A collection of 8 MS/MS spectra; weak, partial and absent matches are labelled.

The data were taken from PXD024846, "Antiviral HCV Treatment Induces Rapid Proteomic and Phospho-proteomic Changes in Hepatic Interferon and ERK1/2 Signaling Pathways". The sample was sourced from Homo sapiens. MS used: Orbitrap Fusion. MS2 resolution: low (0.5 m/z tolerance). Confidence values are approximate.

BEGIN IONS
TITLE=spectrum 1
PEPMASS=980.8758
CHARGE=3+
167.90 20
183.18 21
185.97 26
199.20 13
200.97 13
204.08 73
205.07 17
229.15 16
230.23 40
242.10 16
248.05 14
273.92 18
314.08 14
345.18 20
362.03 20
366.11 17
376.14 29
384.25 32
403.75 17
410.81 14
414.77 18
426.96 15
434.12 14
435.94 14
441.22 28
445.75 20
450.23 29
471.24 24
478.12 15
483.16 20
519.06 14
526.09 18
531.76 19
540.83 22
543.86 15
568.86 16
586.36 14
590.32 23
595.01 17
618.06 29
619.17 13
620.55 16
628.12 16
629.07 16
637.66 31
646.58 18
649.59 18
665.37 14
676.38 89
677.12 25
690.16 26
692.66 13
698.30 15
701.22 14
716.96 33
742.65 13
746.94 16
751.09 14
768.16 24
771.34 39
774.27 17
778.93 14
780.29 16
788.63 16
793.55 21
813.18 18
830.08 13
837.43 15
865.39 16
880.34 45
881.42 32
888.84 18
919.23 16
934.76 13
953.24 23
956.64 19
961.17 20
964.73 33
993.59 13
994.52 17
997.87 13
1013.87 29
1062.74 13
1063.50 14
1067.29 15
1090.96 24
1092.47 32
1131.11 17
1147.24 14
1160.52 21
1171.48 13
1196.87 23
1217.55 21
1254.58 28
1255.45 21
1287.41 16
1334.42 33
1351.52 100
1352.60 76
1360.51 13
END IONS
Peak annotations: none
Top candidate: unassigned

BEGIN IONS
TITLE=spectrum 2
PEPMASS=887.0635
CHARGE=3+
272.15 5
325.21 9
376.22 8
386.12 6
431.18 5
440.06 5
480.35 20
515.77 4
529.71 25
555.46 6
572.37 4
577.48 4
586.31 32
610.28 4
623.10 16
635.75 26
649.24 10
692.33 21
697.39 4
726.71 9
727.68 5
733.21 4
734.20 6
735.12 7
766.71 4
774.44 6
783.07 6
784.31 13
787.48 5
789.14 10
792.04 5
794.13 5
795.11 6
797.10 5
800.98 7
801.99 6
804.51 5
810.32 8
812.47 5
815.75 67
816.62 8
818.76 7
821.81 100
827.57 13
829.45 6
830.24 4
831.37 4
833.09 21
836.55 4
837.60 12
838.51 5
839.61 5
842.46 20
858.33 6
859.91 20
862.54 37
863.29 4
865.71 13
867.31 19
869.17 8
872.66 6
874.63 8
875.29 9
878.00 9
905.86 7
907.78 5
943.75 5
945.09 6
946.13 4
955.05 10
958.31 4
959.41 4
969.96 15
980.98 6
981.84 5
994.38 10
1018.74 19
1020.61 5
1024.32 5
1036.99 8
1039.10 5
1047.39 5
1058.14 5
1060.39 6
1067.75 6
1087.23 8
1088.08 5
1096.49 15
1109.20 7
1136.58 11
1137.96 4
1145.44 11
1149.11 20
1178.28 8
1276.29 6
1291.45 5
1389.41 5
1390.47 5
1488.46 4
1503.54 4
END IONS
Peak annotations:
y2: 272.15
b4-H3PO4^2: 325.21
b6^2: 480.35
b7^2: 529.71
b8^2: 586.31
y5: 623.10
b9^2: 635.75
b4-H3PO4: 649.24
b10^2: 692.33
b12-H3PO4^2: 784.31
b14-H3PO4^2: 905.86
b14^2: 955.05
b15-H3PO4^2: 969.96
y8: 994.38
b16-H3PO4^2 or b15^2: 1018.74
b18-H3PO4^2: 1145.44
y10: 1276.29
y11-H3PO4: 1291.45
y11: 1389.41
y11 M+1: 1390.47
y12: 1488.46
Top candidate: [TMT6plex]-RPPS[Phospho]PDVIVLS[Phospho]DNEQPSS[Phospho]PR
Certainty: 0.90
Other possibilities: [TMT6plex]-RPPS[Phospho]PDVIVLS[Phospho]DNEQPS[Phospho]SPR (prob. 0.10)
Too few site-determining ions to place the modification firmly.
PTMs: a TMT 6/10/11-plex tag on the N-terminus, phosphorylation on S4, phosphorylation on S11 and phosphorylation on S18 | Calculated monoisotopic mass: 2658.1696 Da | Order taken from the database: R1-D6, S11-D12, N13-E14, P16-S18, P19-R20

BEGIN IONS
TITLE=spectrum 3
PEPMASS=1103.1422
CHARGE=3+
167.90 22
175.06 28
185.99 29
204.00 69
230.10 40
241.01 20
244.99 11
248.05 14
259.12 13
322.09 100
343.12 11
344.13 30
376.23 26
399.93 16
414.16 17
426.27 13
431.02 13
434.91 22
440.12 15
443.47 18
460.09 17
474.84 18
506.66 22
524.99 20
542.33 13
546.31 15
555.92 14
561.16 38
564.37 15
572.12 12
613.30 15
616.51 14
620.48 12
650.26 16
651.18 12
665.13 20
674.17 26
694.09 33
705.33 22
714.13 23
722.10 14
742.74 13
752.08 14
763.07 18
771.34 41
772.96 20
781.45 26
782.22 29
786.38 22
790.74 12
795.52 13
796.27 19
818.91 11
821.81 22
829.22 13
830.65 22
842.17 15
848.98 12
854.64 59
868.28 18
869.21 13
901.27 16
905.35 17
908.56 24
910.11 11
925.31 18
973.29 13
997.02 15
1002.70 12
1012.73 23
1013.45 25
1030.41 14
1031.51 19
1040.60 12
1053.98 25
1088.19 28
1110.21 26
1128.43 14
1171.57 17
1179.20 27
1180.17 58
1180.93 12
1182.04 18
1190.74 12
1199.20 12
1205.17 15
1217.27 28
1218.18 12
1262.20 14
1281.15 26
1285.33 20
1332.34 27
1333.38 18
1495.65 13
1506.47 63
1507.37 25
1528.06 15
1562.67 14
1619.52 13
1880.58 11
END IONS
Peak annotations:
y1: 175.06
y2: 322.09
b10-H3PO4^2: 564.37
b10^2 or b4-H2O: 613.30
y5: 694.09
b12^2: 714.13
b13^2: 742.74
b14^2: 771.34
y7: 868.28
y7 M+1: 869.21
b16^2: 901.27
y8: 925.31
b19-H3PO4^2: 997.02
b9-H3PO4: 1030.41
y9: 1088.19
b20^2 or b9-H2O: 1110.21
b9: 1128.43
b22-H3PO4^2: 1171.57
y10: 1217.27
y10 M+1: 1218.18
y11: 1332.34
y11 M+1: 1333.38
y13: 1506.47
y13 M+1: 1507.37
y14: 1619.52
y17: 1880.58
Top candidate: [TMT6plex]-RSSASVS[Phospho]GSPSDGGFISSDEYGSSPC[Carbamidomethyl]DFR
Certainty: 0.30
Other possibilities: [TMT6plex]-RSSAS[Phospho]VSGSPSDGGFISSDEYGSSPC[Carbamidomethyl]DFR (prob. 0.20); [TMT6plex]-RSSASVSGS[Phospho]PSDGGFISSDEYGSSPC[Carbamidomethyl]DFR (prob. 0.20); [TMT6plex]-RSSASVSGSPS[Phospho]DGGFISSDEYGSSPC[Carbamidomethyl]DFR (prob. 0.15); none of these (prob. 0.15)
Too few site-determining ions to place the modification firmly.

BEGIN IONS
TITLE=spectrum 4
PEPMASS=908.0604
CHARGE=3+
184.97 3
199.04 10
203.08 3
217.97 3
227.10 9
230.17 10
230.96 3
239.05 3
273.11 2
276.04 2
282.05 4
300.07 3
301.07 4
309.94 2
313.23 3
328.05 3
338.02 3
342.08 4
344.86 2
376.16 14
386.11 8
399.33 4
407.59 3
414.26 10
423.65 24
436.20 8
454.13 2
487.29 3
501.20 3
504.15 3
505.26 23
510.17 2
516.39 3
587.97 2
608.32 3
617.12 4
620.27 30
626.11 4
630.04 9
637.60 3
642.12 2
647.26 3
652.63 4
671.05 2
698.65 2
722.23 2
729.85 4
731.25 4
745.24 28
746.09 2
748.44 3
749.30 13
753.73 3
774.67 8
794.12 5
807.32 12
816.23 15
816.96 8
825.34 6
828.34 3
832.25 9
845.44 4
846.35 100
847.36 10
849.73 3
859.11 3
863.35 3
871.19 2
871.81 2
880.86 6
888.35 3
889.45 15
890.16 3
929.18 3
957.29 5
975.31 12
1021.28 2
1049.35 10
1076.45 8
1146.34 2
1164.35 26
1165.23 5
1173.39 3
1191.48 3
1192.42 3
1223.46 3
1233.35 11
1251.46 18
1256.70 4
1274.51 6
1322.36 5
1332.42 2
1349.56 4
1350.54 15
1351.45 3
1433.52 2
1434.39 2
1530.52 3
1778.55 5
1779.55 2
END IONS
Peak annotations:
a1: 273.11
b1: 301.07
y1: 376.16
b2: 414.26
y5^2: 423.65
y2-H2O: 487.29
b3: 501.20
y2: 505.26
y3: 620.27
b5: 745.24
b5 M+1: 746.09
y4: 749.30
b14-H3PO4^2: 825.34
b6: 832.25
y5: 846.35
y5 M+1: 847.36
b7: 889.45
y6: 975.31
b8: 1049.35
y7: 1076.45
b9: 1164.35
b9 M+1: 1165.23
y8: 1191.48
b10-H2O: 1233.35
b10: 1251.46
y9-H3PO4: 1274.51
b11: 1350.54
b11 M+1: 1351.45
b12-H3PO4: 1433.52
b12-H3PO4 M+1: 1434.39
Top candidate: [TMT6plex]-AISEDSGC[Carbamidomethyl]DSVT[Phospho]DTEPEDEK[TMT6plex]
Certainty: 0.65
Other possibilities: [TMT6plex]-AISEDSGC[Carbamidomethyl]DS[Phospho]VTDTEPEDEK[TMT6plex] (prob. 0.25)
Too few site-determining ions to place the modification firmly.

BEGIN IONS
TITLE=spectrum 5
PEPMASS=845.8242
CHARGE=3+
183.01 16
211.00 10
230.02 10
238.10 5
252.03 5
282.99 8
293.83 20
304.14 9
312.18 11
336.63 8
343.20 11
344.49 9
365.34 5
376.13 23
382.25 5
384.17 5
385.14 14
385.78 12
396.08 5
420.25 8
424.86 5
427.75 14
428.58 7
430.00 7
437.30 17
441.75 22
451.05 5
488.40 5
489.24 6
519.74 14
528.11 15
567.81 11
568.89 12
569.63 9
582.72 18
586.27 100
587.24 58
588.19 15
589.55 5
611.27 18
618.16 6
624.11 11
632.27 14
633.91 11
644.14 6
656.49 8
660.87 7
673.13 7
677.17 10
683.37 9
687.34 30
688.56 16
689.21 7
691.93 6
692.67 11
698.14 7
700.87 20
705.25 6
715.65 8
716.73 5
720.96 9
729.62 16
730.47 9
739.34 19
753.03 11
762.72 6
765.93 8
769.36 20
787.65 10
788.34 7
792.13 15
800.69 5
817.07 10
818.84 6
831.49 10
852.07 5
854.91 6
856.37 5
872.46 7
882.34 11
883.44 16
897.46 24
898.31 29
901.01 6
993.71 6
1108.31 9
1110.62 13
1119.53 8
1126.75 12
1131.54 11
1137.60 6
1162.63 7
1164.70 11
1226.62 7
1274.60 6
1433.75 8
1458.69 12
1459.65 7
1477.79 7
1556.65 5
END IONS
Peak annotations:
y1: 376.13
b3-H3PO4^2: 385.14
b4-H3PO4^2: 441.75
y2: 489.24
y8^2: 528.11
b6^2: 567.81
b7-H3PO4^2: 582.72
y3: 586.27
b7^2: 632.27
b8-H3PO4^2: 656.49
b2-NH3: 683.37
y4: 687.34
b9-H3PO4^2: 691.93
b8^2: 705.25
y6: 897.46
b7-H3PO4: 1164.70
y12: 1458.69
y12 M+1: 1459.65
Top candidate: [TMT6plex]-K[TMT6plex]IS[Phospho]LPGQM[Oxidation]AGTPITPLK[TMT6plex]
Certainty: 0.99
PTMs: a TMT 6/10/11-plex tag on the N-terminus, a TMT 6/10/11-plex tag on K1, phosphorylation on S3, oxidation on M8 and a TMT 6/10/11-plex tag on K17 | Calculated monoisotopic mass: 2534.4516 Da | Order taken from the database: K1-P5, G10-T11, P12-I13

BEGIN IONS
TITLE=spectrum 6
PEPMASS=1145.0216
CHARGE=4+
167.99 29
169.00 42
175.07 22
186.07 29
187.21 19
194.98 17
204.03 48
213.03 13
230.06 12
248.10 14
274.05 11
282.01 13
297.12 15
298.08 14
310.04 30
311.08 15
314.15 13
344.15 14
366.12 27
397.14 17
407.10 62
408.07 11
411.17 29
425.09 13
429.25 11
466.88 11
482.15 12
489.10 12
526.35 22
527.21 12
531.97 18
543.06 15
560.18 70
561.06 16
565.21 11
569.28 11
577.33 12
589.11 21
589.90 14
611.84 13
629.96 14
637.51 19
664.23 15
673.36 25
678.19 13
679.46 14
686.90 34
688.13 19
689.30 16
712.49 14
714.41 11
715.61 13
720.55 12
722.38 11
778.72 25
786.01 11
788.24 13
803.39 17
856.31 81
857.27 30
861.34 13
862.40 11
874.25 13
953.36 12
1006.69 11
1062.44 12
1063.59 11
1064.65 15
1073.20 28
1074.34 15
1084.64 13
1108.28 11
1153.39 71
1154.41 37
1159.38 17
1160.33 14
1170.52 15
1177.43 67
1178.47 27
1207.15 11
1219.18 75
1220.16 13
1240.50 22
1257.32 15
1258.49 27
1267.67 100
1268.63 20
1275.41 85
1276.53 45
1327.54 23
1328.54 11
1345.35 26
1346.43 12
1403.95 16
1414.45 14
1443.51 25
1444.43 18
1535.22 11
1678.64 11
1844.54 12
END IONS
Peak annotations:
y2^2: 167.99
y1: 175.07
y3^2: 204.03
b1: 344.15
a2: 429.25
y5: 560.18
y5 M+1: 561.06
y11^2: 577.33
y13^2: 664.23
b10^2: 686.90
y8: 856.31
y8 M+1: 857.27
b6-H3PO4: 861.34
b8-H3PO4: 1062.44
y20^2: 1064.65
y11: 1153.39
y11 M+1: 1154.41
y22^2: 1170.52
b9-H3PO4: 1177.43
b9-H3PO4 M+1: 1178.47
y23^2: 1219.18
y12: 1240.50
y24-H2O^2 or b9-NH3: 1258.49
y24^2: 1267.67
b9: 1275.41
b9 M+1: 1276.53
y13: 1327.54
y13 M+1: 1328.54
y14 or b24-H2O^2: 1414.45
b11: 1443.51
b11 M+1: 1444.43
Top candidate: [TMT6plex]-NLS[Phospho]YGDNSDPALEASSLPPPDPWLETSSSSPAEPAQPGAC[Carbamidomethyl]R
Certainty: 0.95
PTMs: a TMT 6/10/11-plex tag on the N-terminus, phosphorylation on S3 and carbamidomethylation on C40 | Calculated monoisotopic mass: 4576.0580 Da | Order taken from the database: L2-D9, L12-L17, P20-D21, P22-S28, P31-E33, P34-Q36, P37-G38

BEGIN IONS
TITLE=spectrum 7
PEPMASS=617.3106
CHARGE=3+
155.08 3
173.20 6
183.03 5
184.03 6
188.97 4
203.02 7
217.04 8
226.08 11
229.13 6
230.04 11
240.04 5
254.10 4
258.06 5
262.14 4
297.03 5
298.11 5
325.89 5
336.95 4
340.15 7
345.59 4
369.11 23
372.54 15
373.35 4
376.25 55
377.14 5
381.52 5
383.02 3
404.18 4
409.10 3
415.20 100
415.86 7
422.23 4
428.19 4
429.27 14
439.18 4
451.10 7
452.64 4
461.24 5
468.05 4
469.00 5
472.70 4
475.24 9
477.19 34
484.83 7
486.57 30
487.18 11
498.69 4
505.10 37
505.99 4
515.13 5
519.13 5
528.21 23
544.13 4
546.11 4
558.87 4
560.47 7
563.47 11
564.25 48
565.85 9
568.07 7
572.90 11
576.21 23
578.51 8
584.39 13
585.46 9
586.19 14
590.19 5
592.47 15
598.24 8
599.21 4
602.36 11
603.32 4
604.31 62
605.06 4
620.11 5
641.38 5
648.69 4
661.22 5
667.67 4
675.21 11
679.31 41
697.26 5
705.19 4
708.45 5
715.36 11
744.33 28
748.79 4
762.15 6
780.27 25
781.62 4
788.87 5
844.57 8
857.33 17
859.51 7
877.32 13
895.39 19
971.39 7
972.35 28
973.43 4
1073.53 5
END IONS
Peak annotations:
b6-H3PO4^2: 372.54
y1: 376.25
y1 M+1: 377.14
b2: 404.18
b7-H3PO4^2: 429.27
y2: 477.19
b8-H3PO4^2: 486.57
b3 or y7^2: 505.10
y3: 564.25
a4: 576.21
b9^2 or b4-H2O: 586.19
b4: 604.31
b5: 675.21
y4: 679.31
b6-H3PO4: 744.33
y5: 780.27
b7-H3PO4: 857.33
y6-H2O: 877.32
y6: 895.39
b8-H3PO4: 972.35
b8-H3PO4 M+1: 973.43
b9-H3PO4: 1073.53
Top candidate: [TMT6plex]-SSTVAS[Phospho]LDTDSTK[TMT6plex]
Certainty: 0.99
PTMs: a TMT 6/10/11-plex tag on the N-terminus, phosphorylation on S6 and a TMT 6/10/11-plex tag on K13 | Calculated monoisotopic mass: 1848.9123 Da | Order taken from the database: S1-S2, T3-V4, S6-L7

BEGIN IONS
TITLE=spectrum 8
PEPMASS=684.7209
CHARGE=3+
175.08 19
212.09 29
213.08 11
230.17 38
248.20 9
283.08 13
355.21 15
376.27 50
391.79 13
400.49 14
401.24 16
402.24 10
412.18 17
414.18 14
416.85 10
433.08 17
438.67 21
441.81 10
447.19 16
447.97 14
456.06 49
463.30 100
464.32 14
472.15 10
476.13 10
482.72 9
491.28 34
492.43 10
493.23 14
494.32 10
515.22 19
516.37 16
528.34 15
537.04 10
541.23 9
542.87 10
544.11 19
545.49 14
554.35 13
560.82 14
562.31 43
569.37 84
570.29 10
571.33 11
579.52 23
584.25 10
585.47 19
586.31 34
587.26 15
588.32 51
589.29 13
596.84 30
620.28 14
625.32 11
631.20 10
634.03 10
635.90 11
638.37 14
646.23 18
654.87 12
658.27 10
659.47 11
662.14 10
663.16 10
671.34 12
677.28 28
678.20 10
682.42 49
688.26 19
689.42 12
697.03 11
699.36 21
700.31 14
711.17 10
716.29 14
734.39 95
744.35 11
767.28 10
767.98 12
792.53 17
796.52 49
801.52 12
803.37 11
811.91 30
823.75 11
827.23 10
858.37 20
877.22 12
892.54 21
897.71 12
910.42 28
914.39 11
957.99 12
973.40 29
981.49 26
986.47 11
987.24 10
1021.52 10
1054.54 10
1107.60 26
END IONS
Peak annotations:
y1: 376.27
b2 or b6^2: 456.06
y2: 463.30
y2 M+1: 464.32
b7^2: 491.28
b9-H3PO4^2: 554.35
y3: 562.31
b3: 569.37
b3 M+1: 570.29
y4: 677.28
y4 M+1: 678.20
b4: 682.42
b12-H3PO4^2: 697.03
y5: 734.39
b5: 796.52
b6-H2O: 892.54
b6: 910.42
b7: 981.49
Top candidate: [TMT6plex]-LLLINNAGS[Phospho]LGDVSK[TMT6plex]
Certainty: 0.99
PTMs: a TMT 6/10/11-plex tag on the N-terminus, phosphorylation on S9 and a TMT 6/10/11-plex tag on K15 | Calculated monoisotopic mass: 2051.1434 Da | Order taken from the database: L1-L3, G8-L10